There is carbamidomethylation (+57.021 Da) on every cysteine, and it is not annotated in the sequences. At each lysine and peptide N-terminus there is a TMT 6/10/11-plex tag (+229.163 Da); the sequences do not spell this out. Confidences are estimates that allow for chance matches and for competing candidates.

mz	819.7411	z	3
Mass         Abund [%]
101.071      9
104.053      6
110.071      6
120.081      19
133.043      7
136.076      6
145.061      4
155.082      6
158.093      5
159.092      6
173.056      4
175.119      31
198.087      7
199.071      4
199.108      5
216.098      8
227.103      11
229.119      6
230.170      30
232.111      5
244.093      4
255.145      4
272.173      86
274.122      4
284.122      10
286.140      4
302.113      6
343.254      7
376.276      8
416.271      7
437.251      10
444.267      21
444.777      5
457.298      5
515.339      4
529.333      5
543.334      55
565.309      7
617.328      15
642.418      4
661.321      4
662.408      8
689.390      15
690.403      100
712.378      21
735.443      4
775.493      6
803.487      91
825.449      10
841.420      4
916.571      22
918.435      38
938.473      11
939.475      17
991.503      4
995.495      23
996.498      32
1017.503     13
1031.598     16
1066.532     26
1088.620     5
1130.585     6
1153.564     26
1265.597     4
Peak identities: y1 at 175.119, y2 at 272.173, y7 at 825.449, b2 at 457.298, b3 at 617.328, b5 at 918.435, b6 at 1017.503, b7 at 1130.585, y1-17 at 158.093, y2-17 at 255.145, Imm-Q at 101.071, Imm-C(cam) at 133.043, Imm-W at 159.092, whole tag at 230.170
ID: NLCWDVLCVDQPLVEDPR (prob. 90%)
Molecular formula: C104[13C]4H170N27[15N]O33S2; Monoisotopic mass: 2456.2031 Da; Explained intensity: 27%; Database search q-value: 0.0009; Source protein: Lysosomal alpha-mannosidase (MAN2B1, O00754); Precursor neutral mass: 2456.201 Da; Stretches of unproven order: N1-L2, W4-D5, C8-Q11, P12-D16

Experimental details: Taxonomy: Homo sapiens. Experimental condition: material: esophageal biopsy; multiplexed: Barrett's esophagus, paired adjacent normal and non-Barrett's control biopsies. Enzyme: trypsin. Spectrometer: Q Exactive HF-X. Multiply charged fragments may be listed at their singly charged m/z, since the data were charge-deconvoluted.